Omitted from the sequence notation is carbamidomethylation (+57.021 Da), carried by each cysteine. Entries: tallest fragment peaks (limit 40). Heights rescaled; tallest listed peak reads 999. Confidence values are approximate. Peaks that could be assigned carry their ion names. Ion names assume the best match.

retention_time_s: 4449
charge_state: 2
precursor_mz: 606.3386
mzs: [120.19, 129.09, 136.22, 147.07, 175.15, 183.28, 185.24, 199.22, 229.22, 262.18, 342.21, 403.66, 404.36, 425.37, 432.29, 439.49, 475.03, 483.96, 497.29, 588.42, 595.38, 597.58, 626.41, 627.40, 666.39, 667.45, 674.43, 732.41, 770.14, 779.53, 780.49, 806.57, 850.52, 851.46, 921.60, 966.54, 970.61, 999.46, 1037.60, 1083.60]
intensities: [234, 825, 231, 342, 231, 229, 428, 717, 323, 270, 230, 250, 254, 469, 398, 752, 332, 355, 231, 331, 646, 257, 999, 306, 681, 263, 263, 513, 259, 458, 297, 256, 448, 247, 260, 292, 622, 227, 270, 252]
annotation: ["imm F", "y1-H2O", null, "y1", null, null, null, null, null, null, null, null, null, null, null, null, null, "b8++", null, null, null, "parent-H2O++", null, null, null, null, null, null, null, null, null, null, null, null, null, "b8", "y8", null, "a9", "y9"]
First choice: KISDIDFFVK (confidence 0.90)
PTMs: none; Elemental formula: C58H90N12O16; Theoretical neutral mass: 1210.6598 Da; Explained intensity: 23%; Cleavages seen: 4 of 9; Taxon: Salmonella phage; Order not fixed by the main ion series: S3-F8

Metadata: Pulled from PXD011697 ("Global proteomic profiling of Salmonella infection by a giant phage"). The origin of the sample is Salmonella phage SPN3US. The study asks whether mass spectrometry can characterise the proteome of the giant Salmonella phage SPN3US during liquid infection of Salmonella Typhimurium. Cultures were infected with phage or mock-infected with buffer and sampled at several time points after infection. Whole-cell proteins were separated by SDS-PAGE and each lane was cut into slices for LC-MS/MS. The sample: material: cells; medium: M9CA medium with glucose. Digestion enzyme: trypsin. Instrument = Orbitrap Fusion Lumos. Fragment masses are of low resolution, good to about 0.5 m/z.